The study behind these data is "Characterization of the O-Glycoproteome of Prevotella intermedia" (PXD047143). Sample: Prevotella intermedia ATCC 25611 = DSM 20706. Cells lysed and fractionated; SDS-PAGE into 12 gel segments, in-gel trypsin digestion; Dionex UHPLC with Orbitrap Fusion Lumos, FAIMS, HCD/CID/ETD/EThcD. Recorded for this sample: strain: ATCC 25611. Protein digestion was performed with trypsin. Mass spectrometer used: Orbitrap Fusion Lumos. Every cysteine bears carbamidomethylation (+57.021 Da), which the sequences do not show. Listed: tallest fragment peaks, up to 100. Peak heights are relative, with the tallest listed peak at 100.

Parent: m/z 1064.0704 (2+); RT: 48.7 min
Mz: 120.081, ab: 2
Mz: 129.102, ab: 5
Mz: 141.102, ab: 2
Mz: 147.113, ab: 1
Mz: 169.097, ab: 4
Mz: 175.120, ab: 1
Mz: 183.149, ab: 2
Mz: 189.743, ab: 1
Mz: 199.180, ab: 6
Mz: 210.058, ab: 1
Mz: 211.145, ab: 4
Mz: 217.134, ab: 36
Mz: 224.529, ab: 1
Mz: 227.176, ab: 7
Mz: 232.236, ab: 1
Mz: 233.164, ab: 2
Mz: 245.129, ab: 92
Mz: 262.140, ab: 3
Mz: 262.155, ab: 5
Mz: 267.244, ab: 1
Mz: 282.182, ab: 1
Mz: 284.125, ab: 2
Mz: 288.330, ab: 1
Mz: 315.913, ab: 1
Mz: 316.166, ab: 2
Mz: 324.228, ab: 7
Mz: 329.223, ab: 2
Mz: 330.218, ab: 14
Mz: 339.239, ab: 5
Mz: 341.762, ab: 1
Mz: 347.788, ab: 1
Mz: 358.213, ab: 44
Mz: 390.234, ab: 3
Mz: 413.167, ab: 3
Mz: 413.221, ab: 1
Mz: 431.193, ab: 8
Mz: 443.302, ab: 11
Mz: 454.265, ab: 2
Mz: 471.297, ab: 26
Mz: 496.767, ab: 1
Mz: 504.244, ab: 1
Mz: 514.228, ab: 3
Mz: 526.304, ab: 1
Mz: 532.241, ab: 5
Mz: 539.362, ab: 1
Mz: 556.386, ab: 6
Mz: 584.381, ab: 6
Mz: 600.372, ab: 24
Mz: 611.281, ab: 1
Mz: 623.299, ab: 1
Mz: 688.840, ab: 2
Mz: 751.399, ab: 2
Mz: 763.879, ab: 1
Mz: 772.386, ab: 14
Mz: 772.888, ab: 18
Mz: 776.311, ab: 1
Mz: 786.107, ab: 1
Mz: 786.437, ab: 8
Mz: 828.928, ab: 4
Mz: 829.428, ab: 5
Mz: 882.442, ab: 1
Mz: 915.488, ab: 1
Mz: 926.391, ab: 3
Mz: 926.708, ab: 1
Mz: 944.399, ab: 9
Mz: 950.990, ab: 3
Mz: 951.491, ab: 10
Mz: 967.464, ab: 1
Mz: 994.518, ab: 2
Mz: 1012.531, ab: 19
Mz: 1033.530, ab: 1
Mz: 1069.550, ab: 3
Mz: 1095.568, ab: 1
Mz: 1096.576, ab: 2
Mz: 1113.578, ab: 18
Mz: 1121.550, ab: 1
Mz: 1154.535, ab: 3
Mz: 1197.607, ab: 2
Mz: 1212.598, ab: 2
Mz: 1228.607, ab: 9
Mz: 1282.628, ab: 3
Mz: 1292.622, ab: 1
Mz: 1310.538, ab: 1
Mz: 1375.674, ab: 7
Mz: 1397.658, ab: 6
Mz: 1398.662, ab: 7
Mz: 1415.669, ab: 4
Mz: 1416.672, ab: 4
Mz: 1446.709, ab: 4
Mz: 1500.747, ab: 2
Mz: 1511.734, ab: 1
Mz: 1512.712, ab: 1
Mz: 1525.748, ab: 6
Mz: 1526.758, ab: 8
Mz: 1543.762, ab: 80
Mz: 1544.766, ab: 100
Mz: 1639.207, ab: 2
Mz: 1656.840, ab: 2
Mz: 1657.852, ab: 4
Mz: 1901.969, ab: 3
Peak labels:
147.113: y1 +K
262.140: y2 +D
390.234: y3 +K
600.372: y5 +PL
786.437: y7 +GE
1012.531: y9 +PE
1113.578: y10 +T
1228.607: y11 +D
1375.674: y12 +F
1446.709: y13 +A
1543.762: y14 +P
772.386: y14^2
1656.840: y15 +I
828.928: y15^2
950.990: y17^2 +PF
227.176: b2 +LL
324.228: b3 +P
471.297: b4 +F
584.381: b5 +I
129.102: y1-18
994.518: y9-18
1095.568: y10-18
1525.748: y14-18
763.879: y14-17^2
199.180: a2
443.302: a4
556.386: a5
282.182: int(IPA)
284.125: int(PEG)
316.166: int(PAF)
339.239: int(PLK)
358.213: int(LPF)
413.167: int(PEGE)
431.193: int(PAFD)
454.265: int(PLKD)
526.304: int(PFIPA)
532.241: int(PAFDT)
120.081: immonium F
772.888: y14^2 iso1
829.428: y15^2 iso1
1096.576: y10-18 iso1
1526.758: y14-18 iso1
1544.766: y14 iso1
1657.852: y15 iso1
Proposed sequence: LLPFIPAFDTPEGEPLKDK [very strong]
Mods: none
Elemental formula: C101H155N21O29
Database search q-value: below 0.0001
Stretches of unproven order: P11-E12, G13-E14, P15-L16